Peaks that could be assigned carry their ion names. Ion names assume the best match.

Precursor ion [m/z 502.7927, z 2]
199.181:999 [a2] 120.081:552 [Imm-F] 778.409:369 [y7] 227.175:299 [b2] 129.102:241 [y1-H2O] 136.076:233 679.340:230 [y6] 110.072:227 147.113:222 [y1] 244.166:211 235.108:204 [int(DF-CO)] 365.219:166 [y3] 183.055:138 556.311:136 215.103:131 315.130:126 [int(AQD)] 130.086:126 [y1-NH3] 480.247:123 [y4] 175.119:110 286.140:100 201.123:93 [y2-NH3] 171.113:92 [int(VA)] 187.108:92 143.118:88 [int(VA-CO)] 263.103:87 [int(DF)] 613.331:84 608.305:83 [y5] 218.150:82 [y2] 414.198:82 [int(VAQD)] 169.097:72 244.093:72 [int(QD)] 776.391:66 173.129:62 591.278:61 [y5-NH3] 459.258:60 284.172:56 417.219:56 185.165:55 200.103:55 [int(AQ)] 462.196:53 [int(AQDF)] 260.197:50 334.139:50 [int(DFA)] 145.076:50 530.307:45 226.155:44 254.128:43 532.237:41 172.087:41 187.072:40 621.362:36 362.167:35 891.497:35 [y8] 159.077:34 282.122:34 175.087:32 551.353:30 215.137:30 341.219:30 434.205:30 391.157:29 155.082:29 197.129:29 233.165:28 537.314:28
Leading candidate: LIVAQDFAK
Probability: 99%
Chemical formula: C47H77N11O13 | Calculated mass: 1003.5702 Da | Mass error: +0.6 ppm | Share of listed intensity explained: 63% | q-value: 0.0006 | Neutral mass: 1003.571 Da

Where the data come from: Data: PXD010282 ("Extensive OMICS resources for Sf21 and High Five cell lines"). The study's record names Spodoptera frugiperda and Trichoplusia ni. Conditions of this sample: strain: Sf21; material: cells; extract: tryptic peptides, high pH reversed-phase prefractionated; method: MaxQuant Andromeda peak list, HCD FTMS. The sample was digested using trypsin. Where isotope peaks gave a fragment's charge, it was converted to its singly charged m/z.